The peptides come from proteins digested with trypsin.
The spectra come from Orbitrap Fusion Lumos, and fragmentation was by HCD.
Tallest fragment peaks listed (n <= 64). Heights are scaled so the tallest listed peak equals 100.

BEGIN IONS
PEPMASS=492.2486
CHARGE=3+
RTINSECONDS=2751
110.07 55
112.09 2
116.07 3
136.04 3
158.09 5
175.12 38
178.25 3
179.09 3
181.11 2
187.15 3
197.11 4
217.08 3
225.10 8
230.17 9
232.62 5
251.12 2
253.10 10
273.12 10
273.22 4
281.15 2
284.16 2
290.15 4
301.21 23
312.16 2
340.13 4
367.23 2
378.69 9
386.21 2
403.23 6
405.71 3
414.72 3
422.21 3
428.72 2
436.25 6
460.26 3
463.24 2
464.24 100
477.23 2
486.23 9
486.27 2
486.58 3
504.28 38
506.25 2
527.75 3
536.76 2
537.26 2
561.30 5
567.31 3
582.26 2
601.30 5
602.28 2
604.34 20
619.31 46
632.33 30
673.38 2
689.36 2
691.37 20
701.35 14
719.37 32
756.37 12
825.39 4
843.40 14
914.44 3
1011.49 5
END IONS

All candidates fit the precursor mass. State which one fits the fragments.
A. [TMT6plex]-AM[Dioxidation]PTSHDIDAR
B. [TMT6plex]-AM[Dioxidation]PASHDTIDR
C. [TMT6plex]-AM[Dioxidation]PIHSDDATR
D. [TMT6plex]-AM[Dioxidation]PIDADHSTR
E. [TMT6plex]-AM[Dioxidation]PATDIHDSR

B = [TMT6plex]-AM[Dioxidation]PASHDTIDR.

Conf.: very likely, 90%
What each peak is:
* 175.12 = y1
* 290.15 = y2
* 403.23 = y3
* 504.28 = y4
* 619.31 = y5
* 756.37 = y6
* 378.69 = y6^2
* 843.40 = y7
* 422.21 = y7^2
* 914.44 = y8
* 1011.49 = y9
* 506.25 = y9^2
* 301.21 = b1
* 464.24 = b2
* 561.30 = b3
* 632.33 = b4
* 719.37 = b5
* 428.72 = b6^2
* 486.23 = b7^2
* 536.76 = b8^2
* 158.09 = y1-NH3
* 273.12 = y2-NH3
* 386.21 = y3-NH3
* 486.27 = y4-H2O
* 601.30 = y5-H2O
* 602.28 = y5-NH3
* 825.39 = y7-H2O
* 701.35 = b5-H2O
* 477.23 = b7-H2O^2
* 527.75 = b8-H2O^2
* 273.22 = a1
* 436.25 = a2
* 604.34 = a4
* 691.37 = a5
* 197.11 = int SH-CO
* 217.08 = int DT
* 225.10 = int SH
* 253.10 = int HD
* 340.13 = int SHD
* 110.07 = Imm-H
* 112.09 = Imm-R-NH3
* 230.17 = intact tag